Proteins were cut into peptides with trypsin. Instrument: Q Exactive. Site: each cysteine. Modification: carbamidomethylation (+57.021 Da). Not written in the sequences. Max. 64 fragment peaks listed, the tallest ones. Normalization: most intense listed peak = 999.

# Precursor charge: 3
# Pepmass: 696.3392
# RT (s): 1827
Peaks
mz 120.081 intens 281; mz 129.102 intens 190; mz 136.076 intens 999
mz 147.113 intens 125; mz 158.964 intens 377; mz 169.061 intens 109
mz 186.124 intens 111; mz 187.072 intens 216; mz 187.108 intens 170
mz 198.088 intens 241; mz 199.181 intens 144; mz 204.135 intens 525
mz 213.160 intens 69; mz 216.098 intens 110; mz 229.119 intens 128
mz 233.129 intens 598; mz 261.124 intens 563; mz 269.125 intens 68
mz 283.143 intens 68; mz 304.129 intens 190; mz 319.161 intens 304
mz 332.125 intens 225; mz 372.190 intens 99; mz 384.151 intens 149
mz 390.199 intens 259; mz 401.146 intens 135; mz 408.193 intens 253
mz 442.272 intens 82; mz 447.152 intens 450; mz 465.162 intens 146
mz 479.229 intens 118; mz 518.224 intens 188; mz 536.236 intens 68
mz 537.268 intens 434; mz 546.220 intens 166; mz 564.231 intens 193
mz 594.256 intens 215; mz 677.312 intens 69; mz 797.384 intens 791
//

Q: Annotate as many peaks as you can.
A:
y1	147.113
y2	204.135
y3	319.161
y4	390.199
y5	537.268
y7	797.384
b2	187.072
b4	465.162
b5	564.231
b6	677.312
y1-H2O	129.102
y2-H2O	186.124
y2-NH3	187.108
y4-H2O	372.190
b2-H2O	169.061
b3-H2O	332.125
b4-H2O	447.152
b5-H2O	546.220
a5	536.236
internal-NT-H2O	198.088
internal-VI	213.160
internal-NT	216.098
internal-LD	229.119
internal-PY-CO	233.129
internal-PY	261.124
internal-PYF	408.193
internal-PYFA	479.229
internal-PYFAD	594.256
imm F	120.081
imm Y	136.076

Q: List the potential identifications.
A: EGYDVILDANTVPYFADGK
Confidence in the match: 99%
Other possibilities: none in contention

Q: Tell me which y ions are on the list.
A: y1, y2, y3, y4, y5 and y7.

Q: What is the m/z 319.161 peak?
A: The peak at m/z 319.161 belongs to y3, i.e. the last 3 residues (DGK), charge 1+.

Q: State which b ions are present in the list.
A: b2, b4, b5 and b6.